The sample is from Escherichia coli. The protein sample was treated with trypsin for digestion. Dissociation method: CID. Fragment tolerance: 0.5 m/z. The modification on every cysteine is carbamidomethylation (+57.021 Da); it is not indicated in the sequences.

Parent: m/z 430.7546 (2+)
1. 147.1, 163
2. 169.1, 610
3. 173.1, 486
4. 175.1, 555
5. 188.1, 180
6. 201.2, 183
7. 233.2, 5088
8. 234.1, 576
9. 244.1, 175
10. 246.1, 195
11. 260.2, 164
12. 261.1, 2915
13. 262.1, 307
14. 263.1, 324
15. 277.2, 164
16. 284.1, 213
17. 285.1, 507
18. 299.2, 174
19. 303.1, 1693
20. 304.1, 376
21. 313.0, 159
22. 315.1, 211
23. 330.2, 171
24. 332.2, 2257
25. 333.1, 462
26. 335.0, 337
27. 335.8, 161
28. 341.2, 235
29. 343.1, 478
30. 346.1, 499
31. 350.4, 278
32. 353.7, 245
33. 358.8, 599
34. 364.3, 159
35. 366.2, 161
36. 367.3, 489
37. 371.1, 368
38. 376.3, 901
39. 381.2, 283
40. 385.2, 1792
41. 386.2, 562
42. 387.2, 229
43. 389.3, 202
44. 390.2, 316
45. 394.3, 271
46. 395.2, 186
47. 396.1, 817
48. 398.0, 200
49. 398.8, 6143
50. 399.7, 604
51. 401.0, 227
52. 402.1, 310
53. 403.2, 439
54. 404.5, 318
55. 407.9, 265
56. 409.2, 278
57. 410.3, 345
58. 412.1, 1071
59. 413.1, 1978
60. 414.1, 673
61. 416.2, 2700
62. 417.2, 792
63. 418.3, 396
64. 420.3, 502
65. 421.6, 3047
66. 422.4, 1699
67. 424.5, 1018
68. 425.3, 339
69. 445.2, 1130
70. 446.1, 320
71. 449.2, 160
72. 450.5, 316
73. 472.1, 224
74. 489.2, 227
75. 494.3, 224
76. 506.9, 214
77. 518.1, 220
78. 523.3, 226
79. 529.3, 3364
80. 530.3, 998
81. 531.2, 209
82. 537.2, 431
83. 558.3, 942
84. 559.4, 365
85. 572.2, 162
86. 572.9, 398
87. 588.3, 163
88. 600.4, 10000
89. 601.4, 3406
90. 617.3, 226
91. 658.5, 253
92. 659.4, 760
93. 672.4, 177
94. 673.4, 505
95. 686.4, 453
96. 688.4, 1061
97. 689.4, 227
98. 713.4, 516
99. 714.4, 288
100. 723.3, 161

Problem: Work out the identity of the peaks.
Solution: 175.1 (y1) | 233.2 (a2) | 261.1 (b2) | 285.1 (y2-H2O) | 303.1 (y2) | 332.2 (b3) | 416.2 (y3) | 421.6 (precursor-H2O²⁺) | 445.2 (b4) | 446.1 (b4 13C) | 529.3 (y4) | 530.3 (y4 13C) | 558.3 (b5) | 559.4 (b5 13C) | 600.4 (y5) | 601.4 (y5 13C) | 686.4 (b6) | 713.4 (y6) | 714.4 (y6 13C)

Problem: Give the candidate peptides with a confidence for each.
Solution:
  M(+15.99)IALIQR, probability 99%

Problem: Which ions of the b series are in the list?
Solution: b2, b3, b4, b5 and b6.

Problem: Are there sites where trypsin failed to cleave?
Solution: No site was missed.

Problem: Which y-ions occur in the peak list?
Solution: y1, y2, y3, y4, y5 and y6.

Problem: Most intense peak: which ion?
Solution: At m/z 600.4: y5, corresponding to the last 5 residues (ALIQR), charge 1+.